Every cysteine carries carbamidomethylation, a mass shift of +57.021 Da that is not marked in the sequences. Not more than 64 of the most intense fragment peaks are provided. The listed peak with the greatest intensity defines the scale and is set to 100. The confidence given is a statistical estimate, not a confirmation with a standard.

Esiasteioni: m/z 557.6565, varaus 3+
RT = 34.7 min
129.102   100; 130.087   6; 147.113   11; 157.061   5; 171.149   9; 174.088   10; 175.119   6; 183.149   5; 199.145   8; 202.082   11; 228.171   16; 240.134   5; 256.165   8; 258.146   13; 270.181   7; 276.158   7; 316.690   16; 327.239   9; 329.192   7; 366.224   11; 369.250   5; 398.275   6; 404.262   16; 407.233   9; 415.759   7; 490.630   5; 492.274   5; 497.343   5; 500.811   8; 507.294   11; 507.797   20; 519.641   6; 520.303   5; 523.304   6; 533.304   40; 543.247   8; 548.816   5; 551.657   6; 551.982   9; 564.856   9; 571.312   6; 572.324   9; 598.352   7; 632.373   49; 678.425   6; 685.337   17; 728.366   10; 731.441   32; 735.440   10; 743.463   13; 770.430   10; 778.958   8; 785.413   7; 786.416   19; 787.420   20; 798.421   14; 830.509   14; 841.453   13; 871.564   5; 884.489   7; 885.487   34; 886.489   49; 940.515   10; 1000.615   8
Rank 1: NSNNLKGIVVVEKTR (prob. 0.99)
Modifications: none | Theoretical neutral mass: 1669.9475 Da | Precursor error: +0.1 ppm | Backbone bonds with an ion: 12 of 14 | Protein: Fanconi anemia core complex-associated protein 24 (FAAP24, Q9BTP7) | Residues: 81-95 | Organism: Homo sapiens | Observed mass: 1669.948 Da
Fragment assignments:
- 174.09: a2
- 175.12: y1
- 202.08: b2
- 270.18: internal GIV
- 316.69: y5^2
- 366.22: y6^2
- 369.25: internal GIVV
- 398.28: internal KGIV
- 404.26: y3
- 415.76: y7^2
- 490.63: y13^3
- 500.81: y9^2
- 519.64: y14^3
- 520.30: b10^2
- 533.30: y4
- 543.25: b5
- 551.66: precursor-18^3
- 551.98: precursor-17^3
- 564.86: y10^2
- 632.37: y5
- 678.43: y12^2
- 728.37: b7
- 731.44: y6
- 735.44: y13^2
- 778.96: y14^2
- 830.51: y7
- 841.45: b8
- 940.52: b9
- 1000.62: y9

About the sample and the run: Organism(s): Homo sapiens. Proteins were cut into peptides with trypsin. Fragmentation by HCD.